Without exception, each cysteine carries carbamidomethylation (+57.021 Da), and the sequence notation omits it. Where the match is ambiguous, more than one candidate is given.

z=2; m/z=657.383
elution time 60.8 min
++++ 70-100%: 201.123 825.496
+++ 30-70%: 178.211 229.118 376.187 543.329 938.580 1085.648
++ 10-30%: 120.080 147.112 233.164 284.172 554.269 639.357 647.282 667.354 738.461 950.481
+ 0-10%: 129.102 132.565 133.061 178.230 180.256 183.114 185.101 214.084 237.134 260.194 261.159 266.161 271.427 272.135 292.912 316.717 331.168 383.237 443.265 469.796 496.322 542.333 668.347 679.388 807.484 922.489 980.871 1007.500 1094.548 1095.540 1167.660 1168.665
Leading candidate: DIFISK[GG]IVHK
Posterior probability: 99%
Modifications: a diglycine remnant of ubiquitin on K6
Calculated mass: 1312.7503 Da
Annotation: 120.080: immonium F, 129.102: y1-H2O, 147.112: y1, 201.123: a2, 229.118: b2, 233.164: int. IF-CO, 237.134: int. VH, 261.159: int. IF, 266.161: y2-H2O, 284.172: y2, 376.187: b3, 383.237: y3, 443.265: int. ISK[GG], 469.796: y7++, 496.322: y4, 542.333: int. SK[GG]IV, 543.329: y8++, 738.461: y5, 807.484: y6-H2O, 825.496: y6, 938.580: y7, 1085.648: y8, 1167.660: b9, 1168.665: b9 isotope

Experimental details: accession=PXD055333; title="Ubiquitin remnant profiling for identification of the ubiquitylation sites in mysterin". The sample under study is from Homo sapiens. Conditions of this sample: strain: HEK293T; material: cells; genotype: mysterin wild type overexpression; extract: K-ε-GG ubiquitin remnant peptide enrichment. Proteins were digested with trypsin. Recorded with HCD fragmentation (instrument: Orbitrap Fusion Lumos).